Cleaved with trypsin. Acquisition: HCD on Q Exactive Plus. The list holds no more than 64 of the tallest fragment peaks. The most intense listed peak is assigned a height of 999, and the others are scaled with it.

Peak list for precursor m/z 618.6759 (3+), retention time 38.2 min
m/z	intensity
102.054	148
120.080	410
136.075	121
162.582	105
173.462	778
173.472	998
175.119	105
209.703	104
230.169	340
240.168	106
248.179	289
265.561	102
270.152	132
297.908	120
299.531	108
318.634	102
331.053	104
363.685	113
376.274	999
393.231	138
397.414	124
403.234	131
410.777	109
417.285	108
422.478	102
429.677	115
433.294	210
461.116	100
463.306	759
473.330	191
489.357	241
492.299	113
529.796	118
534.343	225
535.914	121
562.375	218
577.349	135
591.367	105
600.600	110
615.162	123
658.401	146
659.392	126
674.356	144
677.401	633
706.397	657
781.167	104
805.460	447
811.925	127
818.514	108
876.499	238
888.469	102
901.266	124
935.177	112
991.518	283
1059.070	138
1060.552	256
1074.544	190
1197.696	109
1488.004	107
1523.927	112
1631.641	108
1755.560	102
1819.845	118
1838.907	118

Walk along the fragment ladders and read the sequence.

From precursor m/z 618.6759 and charge 3+, the neutral mass comes to 1853.006 Da.

y series, C-terminal residue first, counted from water plus a proton (19.018):
y1 376.274: +357.256 = K(+229.16)
y2 463.306: +87.032 = S
y3 562.375: +99.069 = V
y4 677.401: +115.026 = D
Delta mass, final y ion to intact peptide (MH+): 1176.61 = an unread stretch

b series, N-terminal end first, starting from the mass of a proton (1.007):
b1 393.231: +392.224 = Y with the terminal +229.16
b2 492.299: +99.068 = V
b3 591.367: +99.068 = V
b4 706.397: +115.030 = D
b5 805.460: +99.063 = V
b6 876.499: +71.039 = A
b7 991.518: +115.019 = D

The complement of y 677.401 lies 186.10 from b 991.518: perhaps S + V (order unknown)

What the steps support is (tmt)-YVVDVAD<gap 186.10>DVSK(tmt); they leave the rest open.

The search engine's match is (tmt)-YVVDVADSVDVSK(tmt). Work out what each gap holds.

- SV: calculated 186.100, observed 186.10
Total: 1853.019 Da calculated, 1853.006 Da from the precursor.

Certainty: confident
Labelled peaks: imm(Y) = 136.075, whole tag = 230.169, y1 = 376.274, b1 = 393.231, y2 = 463.306, b2 = 492.299, y3 = 562.375, b3 = 591.367, y4-H2O = 659.392, y4 = 677.401, b4 = 706.397, b5 = 805.460, b6 = 876.499, b7 = 991.518, b8-H2O = 1060.552